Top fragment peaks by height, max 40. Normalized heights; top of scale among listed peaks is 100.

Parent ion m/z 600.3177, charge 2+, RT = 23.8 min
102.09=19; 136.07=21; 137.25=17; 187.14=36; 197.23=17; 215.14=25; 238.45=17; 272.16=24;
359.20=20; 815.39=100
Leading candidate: TLGIPGEDELR
Confidence in the match: fairly high
Modifications: none; Chemical formula: C51H86N14O19; Monoisotopic mass: 1198.6194 Da; Explained intensity: 62%; Bonds covered: 3 of 10; Source protein: Thioredoxin reductase (trxB, A0A4P9CAV6); Protein positions: 118-128; Measured neutral mass: 1198.621 Da; Stretches of unproven order: T1-L2, P5-R11
Labelled peaks: 815.39: y7; 215.14: b2; 272.16: b3; 187.14: a2

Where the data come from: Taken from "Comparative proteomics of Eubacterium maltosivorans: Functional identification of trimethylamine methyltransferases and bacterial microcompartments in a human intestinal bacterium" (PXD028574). Sample origin: Eubacterium maltosivorans. The sample: material: cells; medium: basal medium with 2.5 g/L peptone and 2.5 g/L yeast extract; time: late exponential phase. The enzyme used for digestion was trypsin. MS2 spectra: HCD, acquired on Orbitrap Exploris 480.